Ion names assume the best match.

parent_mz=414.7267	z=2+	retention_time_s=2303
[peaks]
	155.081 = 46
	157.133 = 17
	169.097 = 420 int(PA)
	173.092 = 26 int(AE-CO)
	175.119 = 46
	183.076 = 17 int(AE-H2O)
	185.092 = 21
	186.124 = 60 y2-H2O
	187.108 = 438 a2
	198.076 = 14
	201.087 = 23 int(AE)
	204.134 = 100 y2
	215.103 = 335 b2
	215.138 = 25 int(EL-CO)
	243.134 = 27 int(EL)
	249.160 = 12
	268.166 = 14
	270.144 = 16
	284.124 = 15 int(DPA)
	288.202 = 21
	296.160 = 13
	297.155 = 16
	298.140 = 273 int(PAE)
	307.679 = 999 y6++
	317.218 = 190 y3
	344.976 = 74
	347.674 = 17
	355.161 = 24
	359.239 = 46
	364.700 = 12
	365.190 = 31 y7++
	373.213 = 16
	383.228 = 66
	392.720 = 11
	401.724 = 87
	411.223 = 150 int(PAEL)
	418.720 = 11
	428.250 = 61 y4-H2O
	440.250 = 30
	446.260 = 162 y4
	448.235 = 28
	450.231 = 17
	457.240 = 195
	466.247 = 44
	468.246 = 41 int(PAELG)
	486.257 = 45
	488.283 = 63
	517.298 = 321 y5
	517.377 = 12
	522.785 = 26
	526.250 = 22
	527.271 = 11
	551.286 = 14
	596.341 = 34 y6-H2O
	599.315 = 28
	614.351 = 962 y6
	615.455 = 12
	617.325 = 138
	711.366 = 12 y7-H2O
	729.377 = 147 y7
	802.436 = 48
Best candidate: VDPAELGK (confidence 0.99)
Modifications: none; Chemical formula: C36H61N9O13; Monoisotopic mass: 827.4389 Da; Precursor mass error: -0.0 ppm; Share of listed intensity explained: 79%; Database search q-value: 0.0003; Protein: RNA-binding protein KhpA (khpA, O66524); Location: 39-46; Species: Aquifex aeolicus; Order taken from the database: G7-K8

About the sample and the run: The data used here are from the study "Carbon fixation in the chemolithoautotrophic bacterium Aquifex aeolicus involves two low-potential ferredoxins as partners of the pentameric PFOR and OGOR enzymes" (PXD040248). Derived from Aquifex aeolicus. The sample: strain: VF5; material: cells; medium: SME mineral medium with H2/CO2 and thiosulfate; time: late exponential phase; extract: soluble fraction. Peptides were generated by digestion with trypsin. Fragmentation was carried out by HCD, with Q Exactive as the instrument.